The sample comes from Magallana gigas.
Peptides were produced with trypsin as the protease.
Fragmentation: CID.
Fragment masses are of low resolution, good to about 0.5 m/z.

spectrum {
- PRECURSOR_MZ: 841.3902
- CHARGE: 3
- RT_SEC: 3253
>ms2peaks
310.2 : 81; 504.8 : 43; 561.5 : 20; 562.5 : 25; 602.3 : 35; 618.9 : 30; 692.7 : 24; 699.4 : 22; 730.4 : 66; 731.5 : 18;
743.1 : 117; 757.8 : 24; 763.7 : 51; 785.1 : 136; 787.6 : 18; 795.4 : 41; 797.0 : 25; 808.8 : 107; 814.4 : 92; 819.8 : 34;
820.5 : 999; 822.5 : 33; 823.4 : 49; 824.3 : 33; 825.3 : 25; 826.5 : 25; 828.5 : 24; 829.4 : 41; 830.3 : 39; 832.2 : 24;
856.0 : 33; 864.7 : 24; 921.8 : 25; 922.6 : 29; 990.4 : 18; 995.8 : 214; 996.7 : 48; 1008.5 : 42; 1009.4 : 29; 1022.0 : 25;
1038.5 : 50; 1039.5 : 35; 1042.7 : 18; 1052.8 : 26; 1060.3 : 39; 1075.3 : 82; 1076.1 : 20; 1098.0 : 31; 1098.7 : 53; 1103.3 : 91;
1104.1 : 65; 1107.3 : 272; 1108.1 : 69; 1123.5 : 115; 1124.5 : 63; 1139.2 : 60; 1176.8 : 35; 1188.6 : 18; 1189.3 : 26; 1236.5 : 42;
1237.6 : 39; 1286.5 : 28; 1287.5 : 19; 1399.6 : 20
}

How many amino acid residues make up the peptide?
The peptide has 20 residues.

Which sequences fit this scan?
VAM(ox)SKFDQDTFIDYDKYEYK
Reliability: confident

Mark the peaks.
mz,ion
1107.3,b18^2+
995.8,y15^2+
785.1,y18^3+
743.1,y11^2+
1123.5,y8
808.8,y19^3+
1103.3,y17^2+
310.2,y2
730.4,y5
1124.5,y8 M+1
1038.5,b9
504.8,y7^2+
1008.5,y7
1236.5,y9
795.4,b7
1237.6,y9 M+1
1039.5,b9 M+1
602.3,y4
1098.0,b18-H2O^2+
618.9,y9^2+
1009.4,y7 M+1
1286.5,b11
757.8,b13^2+
1399.6,b12
1287.5,b11 M+1
731.5,y5 M+1

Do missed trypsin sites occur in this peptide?
Number missed: 2, directly after K5 and K16.

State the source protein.
Aconitate hydratase, mitochondrial (CGI_10020381, K1QMY1), residues 33 to 52; it is shared, with other genes numbering 1.

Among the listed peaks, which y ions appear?
y2, y4, y5, y7, y8, y9, y11, y15, y17, y18 and y19.